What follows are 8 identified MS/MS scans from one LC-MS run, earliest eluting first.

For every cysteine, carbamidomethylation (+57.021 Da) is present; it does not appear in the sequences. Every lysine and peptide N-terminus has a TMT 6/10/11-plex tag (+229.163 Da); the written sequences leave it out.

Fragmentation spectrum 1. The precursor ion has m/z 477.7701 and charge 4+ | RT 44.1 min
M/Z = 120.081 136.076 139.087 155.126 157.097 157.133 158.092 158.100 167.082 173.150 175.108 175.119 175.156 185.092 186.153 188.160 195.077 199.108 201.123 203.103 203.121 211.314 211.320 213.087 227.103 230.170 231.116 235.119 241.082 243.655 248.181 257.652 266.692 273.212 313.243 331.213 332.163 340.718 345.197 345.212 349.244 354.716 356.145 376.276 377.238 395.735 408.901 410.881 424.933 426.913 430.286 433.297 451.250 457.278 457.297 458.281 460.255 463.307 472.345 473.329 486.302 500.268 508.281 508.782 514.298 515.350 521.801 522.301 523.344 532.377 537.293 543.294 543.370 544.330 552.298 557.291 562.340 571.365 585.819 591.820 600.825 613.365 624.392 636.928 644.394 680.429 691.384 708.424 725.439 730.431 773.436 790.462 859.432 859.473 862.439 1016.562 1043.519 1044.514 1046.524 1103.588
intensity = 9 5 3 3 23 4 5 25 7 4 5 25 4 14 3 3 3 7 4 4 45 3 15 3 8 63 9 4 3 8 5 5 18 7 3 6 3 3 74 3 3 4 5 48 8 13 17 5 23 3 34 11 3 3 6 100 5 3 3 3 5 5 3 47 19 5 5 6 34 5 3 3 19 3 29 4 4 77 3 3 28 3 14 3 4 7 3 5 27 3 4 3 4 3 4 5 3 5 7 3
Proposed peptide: DLLHPSPEEEKR
Assignment confidence: confident
PTMs: only the fixed ones
Species: Mus musculus
Peak annotations:
458.281	b2
571.365	b3
345.197	b1
230.170	whole tag
508.782	y6²⁺
430.286	a2
552.298	y7²⁺
600.825	y8²⁺
175.119	y1
157.097	int(PS-CO)
543.370	a3
266.692	y2²⁺
185.092	int(PS)
395.735	y4²⁺
227.103	int(PE)
199.108	int(PE-CO)
680.429	a4
167.082	int(PS-H2O)
331.213	y3²⁺
532.377	y2
708.424	b4
500.268	y6-NH3²⁺
1016.562	y6
158.092	y1-NH3
515.350	y2-NH3
460.255	y5²⁺
356.145	int(PEE)
354.716	b4²⁺
644.394	y3-NH3
235.119	int(HP)
773.436	y4-NH3
451.250	y5-H2O²⁺
543.294	y7-H2O²⁺
1103.588	y7
790.462	y4
591.820	y8-H2O²⁺

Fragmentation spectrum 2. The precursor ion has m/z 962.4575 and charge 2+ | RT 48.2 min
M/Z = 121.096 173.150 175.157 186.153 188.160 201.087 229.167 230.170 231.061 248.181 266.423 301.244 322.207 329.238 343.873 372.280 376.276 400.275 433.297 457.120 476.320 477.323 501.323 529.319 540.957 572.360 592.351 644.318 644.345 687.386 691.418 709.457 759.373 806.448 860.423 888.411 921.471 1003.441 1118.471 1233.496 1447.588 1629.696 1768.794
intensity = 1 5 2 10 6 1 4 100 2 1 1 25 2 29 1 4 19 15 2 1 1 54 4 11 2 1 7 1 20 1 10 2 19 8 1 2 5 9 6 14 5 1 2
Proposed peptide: VAEDDEDDDVDTK
Assignment confidence: confident
PTMs: only the fixed ones
Peak annotations:
230.170	whole tag
477.323	y2
329.238	b1
301.244	a1
644.345	b4
759.373	b5
376.276	y1
400.275	b2
1233.496	b9
529.319	b3
691.418	y4
1003.441	b7
806.448	y5
592.351	y3
1118.471	b8
1447.588	b11
921.471	y6
501.323	a3
372.280	a2
888.411	b6
231.061	int(DD)
201.087	int(AE)
860.423	a6

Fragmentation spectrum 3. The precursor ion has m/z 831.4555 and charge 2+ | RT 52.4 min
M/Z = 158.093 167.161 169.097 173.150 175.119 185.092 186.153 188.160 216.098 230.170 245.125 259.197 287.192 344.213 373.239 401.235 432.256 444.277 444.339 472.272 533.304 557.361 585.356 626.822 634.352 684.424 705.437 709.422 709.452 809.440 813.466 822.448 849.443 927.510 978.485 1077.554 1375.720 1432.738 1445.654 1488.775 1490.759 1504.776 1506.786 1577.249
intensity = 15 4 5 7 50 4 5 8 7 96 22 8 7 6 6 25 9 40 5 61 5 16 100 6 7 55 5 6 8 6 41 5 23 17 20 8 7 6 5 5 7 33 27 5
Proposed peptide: GGGALVENTTTGLSR
Assignment confidence: confident
PTMs: only the fixed ones
Species: Mus musculus
Peak annotations:
585.356	b5
230.170	whole tag
472.272	b4
684.424	b6
175.119	y1
813.466	b7
444.277	a4
401.235	b3
849.443	y8
245.125	y2-NH3
978.485	y9
927.510	b8
557.361	a5
158.093	y1-NH3
432.256	y4
259.197	a1
1077.554	y10
634.352	y6
287.192	b1
216.098	int(NT)
1375.720	y14
344.213	b2
373.239	a3
822.448	prec-H2O²⁺
533.304	y5

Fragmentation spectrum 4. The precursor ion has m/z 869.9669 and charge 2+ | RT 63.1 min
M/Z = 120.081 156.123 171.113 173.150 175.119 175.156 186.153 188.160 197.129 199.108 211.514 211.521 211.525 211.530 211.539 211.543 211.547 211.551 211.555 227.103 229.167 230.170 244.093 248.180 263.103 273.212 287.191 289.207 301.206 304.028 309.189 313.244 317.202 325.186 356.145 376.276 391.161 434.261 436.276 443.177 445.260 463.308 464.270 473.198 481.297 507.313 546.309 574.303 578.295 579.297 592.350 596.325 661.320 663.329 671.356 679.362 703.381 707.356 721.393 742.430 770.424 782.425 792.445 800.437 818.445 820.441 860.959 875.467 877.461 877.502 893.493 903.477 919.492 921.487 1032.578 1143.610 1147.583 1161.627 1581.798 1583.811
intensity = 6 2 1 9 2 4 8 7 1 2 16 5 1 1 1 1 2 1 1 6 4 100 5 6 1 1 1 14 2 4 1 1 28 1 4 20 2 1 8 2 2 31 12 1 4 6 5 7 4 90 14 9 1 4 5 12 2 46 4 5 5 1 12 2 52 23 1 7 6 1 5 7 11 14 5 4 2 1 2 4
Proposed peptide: SFDQLTPEESK
Assignment confidence: confident
PTMs: only the fixed ones
Species: Mus musculus
Peak annotations:
230.170	whole tag
579.297	b3
818.445	y5
707.356	b4
463.308	y2
317.202	b1
820.441	b5
376.276	y1
289.207	a1
921.487	b6
592.350	y3
679.362	a4
792.445	a5
464.270	b2
919.492	y6
436.276	a2
903.477	b6-H2O
227.103	int(PE)
120.081	imm. F
893.493	a6
1032.578	y7
244.093	int(DQ)
356.145	int(PEE)
1143.610	y8-NH3
721.393	y4
199.108	int(TP)
1147.583	b8
391.161	int(FDQ)
703.381	y4-H2O
800.437	y5-H2O
443.177	int(PEES)
860.959	prec-H2O²⁺
263.103	int(FD)
171.113	int(TP-CO)

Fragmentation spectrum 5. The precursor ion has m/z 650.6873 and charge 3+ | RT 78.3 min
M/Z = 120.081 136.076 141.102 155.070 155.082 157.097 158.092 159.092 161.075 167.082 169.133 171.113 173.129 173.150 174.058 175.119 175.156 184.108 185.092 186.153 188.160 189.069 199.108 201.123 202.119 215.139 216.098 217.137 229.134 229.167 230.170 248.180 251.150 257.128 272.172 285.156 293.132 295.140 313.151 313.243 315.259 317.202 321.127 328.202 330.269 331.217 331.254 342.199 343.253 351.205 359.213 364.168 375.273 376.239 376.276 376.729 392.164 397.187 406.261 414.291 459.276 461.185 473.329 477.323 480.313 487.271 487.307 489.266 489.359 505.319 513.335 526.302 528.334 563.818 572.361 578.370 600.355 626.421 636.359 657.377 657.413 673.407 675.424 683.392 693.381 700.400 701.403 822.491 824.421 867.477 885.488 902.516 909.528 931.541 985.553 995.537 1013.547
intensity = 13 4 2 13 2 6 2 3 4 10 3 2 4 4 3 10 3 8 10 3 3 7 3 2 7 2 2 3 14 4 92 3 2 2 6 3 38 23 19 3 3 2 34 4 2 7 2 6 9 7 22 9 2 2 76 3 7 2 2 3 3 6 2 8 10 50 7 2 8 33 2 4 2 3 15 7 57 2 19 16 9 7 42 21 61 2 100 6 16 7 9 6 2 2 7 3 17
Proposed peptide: EQLTPSQLMGMEK
Assignment confidence: confident
PTMs: only the fixed ones
Species: Mus musculus
Peak annotations:
701.403	b4
230.170	whole tag
376.276	y1
693.381	y4
600.355	b3
487.271	b2
505.319	y2
295.140	int(PSQ-H2O)
359.213	b1
683.392	b4-H2O
636.359	y3
313.151	int(PSQ)
1013.547	b7
824.421	y5
572.361	a3
167.082	int(PS-H2O)
185.092	int(PS)
885.488	b6
673.407	a4
487.307	y2-H2O
331.217	a1
189.069	int(MG)
867.477	b6-H2O
985.553	a7
157.097	int(PS-CO)
161.075	int(MG-CO)
459.276	a2
995.537	b7-H2O
199.108	int(TP)
171.113	int(TP-CO)
215.139	int(LT)
216.098	int(SQ)

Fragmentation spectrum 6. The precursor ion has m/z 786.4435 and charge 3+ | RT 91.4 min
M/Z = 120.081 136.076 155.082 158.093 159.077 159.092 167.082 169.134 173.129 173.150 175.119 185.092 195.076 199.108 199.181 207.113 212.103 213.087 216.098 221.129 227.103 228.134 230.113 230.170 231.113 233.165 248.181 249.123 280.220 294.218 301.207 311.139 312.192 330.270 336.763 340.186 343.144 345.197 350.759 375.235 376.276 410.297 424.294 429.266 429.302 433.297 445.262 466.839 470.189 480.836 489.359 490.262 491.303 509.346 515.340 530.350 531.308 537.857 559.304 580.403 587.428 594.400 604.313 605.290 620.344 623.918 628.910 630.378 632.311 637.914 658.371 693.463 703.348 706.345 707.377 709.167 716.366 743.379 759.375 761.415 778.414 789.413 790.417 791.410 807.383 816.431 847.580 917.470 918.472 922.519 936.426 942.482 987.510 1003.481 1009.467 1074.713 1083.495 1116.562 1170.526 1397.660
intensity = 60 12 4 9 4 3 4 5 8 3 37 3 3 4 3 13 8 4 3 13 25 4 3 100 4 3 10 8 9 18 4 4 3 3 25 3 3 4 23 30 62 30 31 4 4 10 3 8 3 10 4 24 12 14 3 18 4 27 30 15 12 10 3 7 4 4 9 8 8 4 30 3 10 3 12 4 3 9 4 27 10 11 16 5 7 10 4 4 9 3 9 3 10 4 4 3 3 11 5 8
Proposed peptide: KLFIGGLSFETTDDSLR
Assignment confidence: confident
PTMs: only the fixed ones
Peak annotations:
230.170	whole tag
120.081	imm. F
175.119	y1
424.294	b3²⁺
375.235	y3
537.857	b6²⁺
490.262	y4
350.759	b2²⁺
294.218	b1²⁺
509.346	b5²⁺
587.428	b1
480.836	b4²⁺
594.400	b7²⁺
158.093	y1-NH3
936.426	y8
628.910	b8-H2O²⁺
1397.660	y13
807.383	y7
605.290	y5
1170.526	y10
228.134	int(IGG)
637.914	b8²⁺
847.580	b3
1083.495	y9
1074.713	b6
Likely also present: AGSNVMQTFTFYASEDK/3 at m/z 785.39, with y1 376.276, b3 445.262, y2 491.303, b4 559.304, y3 620.344, b5 658.371, y4 707.377, y5 778.414, b6 789.413, b7 917.470

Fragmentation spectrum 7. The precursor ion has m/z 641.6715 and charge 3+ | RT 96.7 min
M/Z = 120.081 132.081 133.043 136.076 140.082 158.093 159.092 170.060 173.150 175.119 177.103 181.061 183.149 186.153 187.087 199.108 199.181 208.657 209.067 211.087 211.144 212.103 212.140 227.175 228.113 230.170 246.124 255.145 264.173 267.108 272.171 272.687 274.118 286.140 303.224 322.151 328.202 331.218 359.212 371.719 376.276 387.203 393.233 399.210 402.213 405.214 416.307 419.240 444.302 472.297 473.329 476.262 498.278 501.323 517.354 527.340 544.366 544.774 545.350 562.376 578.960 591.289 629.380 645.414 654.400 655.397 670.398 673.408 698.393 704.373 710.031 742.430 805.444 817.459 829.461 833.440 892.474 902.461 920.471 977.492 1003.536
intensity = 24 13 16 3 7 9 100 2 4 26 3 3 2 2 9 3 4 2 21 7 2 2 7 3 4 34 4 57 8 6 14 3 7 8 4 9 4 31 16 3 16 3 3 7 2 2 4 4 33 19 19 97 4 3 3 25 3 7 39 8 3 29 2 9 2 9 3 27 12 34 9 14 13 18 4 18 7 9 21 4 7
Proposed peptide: TLTQCSWLLDGFPR
Assignment confidence: confident
PTMs: only the fixed ones
Species: Mus musculus
Peak annotations:
159.092	imm. W
476.262	y4
255.145	y2-NH3
545.350	b3
704.373	y6
230.170	whole tag
444.302	b2
331.218	b1
591.289	y5
673.408	b4
175.119	y1
527.340	b3-H2O
120.081	imm. F
920.471	b6
817.459	y7
833.440	b5
133.043	imm. C(cam)
272.171	y2
805.444	a5
902.461	b6-H2O
645.414	a4
655.397	b4-H2O
158.093	y1-NH3
286.140	int(LDG)
1003.536	y8
274.118	int(SW)
892.474	a6
199.181	int(LL-CO)
419.240	y3
303.224	a1
416.307	a2
246.124	int(SW-CO)
517.354	a3
227.175	int(LL)
387.203	int(SWL)
402.213	y3-NH3

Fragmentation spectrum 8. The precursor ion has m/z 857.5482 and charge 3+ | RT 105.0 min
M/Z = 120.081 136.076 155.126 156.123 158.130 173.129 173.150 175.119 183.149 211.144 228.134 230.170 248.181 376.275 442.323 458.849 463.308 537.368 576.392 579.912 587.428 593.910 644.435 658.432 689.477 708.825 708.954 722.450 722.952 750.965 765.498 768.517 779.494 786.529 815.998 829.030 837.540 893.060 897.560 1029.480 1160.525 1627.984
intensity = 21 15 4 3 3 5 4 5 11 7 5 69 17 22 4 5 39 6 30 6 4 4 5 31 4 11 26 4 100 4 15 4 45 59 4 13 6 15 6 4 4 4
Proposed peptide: KKELEEIVQPIISK
Assignment confidence: confident
PTMs: only the fixed ones
Species: Mus musculus
Peak annotations:
722.952	b6²⁺
230.170	whole tag
786.529	y5
779.494	b7²⁺
463.308	y2
658.432	b5²⁺
576.392	y3
376.275	y1
893.060	b9²⁺
829.030	b8²⁺
183.149	int(PI-CO)
211.144	int(PI)
897.560	y6-NH3
537.368	b3²⁺
228.134	int(VQ)
689.477	y4
768.517	y5-H2O
593.910	b4²⁺
587.428	b1

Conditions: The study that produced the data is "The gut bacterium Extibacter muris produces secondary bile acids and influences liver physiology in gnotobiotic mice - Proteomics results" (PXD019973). Species of origin: Mus musculus. Mice were colonized from birth with the minimal microbiota Oligo-MM with or without Extibacter muris and fed a low-fat or high-fat diet for eight weeks. Liver proteomes were measured by TMT-labelled untargeted proteomics to assess the effect of E. muris colonization. Sample details: material: liver. The peptides come from proteins digested with trypsin. What were the spectra measured on? Q Exactive HF.